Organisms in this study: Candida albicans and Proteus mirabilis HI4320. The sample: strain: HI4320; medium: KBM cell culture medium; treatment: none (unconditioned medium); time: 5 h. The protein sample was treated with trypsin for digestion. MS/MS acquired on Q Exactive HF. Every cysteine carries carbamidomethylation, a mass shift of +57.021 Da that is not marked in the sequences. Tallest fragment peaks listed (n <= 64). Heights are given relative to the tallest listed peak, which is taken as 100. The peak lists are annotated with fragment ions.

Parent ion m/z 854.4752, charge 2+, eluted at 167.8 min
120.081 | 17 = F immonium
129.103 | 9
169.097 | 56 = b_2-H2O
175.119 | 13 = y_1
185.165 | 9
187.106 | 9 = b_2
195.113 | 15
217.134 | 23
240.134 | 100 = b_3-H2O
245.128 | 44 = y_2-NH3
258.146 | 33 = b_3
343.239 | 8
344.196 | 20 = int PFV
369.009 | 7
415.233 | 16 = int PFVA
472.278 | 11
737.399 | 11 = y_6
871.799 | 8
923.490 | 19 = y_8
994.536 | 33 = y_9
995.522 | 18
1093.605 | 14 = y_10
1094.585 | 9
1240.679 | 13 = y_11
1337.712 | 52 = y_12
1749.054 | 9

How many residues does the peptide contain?
Number of residues: 16.

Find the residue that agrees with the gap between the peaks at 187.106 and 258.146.
Here the gap is 71.040, a match for alanine (A) with its residue mass of 71.037.

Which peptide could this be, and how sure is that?
VSALPFVASVFTNLSR (secure)

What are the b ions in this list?
b2 and b3.

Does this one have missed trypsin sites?
Zero missed sites.

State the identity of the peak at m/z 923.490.
mz=923.490; ion=y_8; description=the last 8 residues (SVFTNLSR), charge 1+

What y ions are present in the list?
y1, y6, y8, y9, y10, y11 and y12.